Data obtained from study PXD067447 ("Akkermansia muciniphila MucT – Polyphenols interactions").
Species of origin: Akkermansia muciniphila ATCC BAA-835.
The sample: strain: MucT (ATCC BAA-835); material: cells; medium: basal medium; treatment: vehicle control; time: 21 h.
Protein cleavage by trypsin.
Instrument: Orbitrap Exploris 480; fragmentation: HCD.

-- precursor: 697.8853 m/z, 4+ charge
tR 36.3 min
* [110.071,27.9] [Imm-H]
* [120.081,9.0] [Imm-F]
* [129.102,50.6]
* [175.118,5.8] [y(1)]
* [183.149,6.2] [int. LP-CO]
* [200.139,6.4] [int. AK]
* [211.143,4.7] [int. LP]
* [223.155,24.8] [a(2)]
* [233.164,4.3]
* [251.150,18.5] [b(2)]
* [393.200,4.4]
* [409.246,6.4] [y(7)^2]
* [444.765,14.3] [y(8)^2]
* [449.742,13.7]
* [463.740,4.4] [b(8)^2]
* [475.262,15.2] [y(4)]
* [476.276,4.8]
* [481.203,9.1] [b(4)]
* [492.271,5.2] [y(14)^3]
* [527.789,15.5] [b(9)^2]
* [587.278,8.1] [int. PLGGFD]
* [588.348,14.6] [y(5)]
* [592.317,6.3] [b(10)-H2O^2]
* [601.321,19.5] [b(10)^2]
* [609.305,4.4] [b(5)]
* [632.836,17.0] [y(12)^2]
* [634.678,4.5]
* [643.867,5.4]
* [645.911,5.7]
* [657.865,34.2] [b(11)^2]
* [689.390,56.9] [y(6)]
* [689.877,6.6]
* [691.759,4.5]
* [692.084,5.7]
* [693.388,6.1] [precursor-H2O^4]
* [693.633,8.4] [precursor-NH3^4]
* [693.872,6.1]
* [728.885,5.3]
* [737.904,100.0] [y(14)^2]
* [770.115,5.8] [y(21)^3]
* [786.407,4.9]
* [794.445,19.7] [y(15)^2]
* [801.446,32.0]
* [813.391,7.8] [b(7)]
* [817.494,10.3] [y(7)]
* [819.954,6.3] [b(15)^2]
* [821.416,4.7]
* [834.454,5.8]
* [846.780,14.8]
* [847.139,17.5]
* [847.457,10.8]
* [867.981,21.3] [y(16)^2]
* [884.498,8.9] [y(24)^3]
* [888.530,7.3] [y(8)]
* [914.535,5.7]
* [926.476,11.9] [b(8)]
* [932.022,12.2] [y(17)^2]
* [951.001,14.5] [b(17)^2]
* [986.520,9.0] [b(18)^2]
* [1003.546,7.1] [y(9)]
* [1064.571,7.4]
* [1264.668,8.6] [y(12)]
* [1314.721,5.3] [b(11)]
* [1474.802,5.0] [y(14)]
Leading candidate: HIDDKGFIKFLPLGGFDAKTLTAQR, probability 99%
Chemical formula: C129H202N34O35; Monoisotopic mass: 2787.5072 Da; Bond coverage: 18 of 24; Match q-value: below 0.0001; Order taken from the database: G6-F7, P12-L13, T22-Q24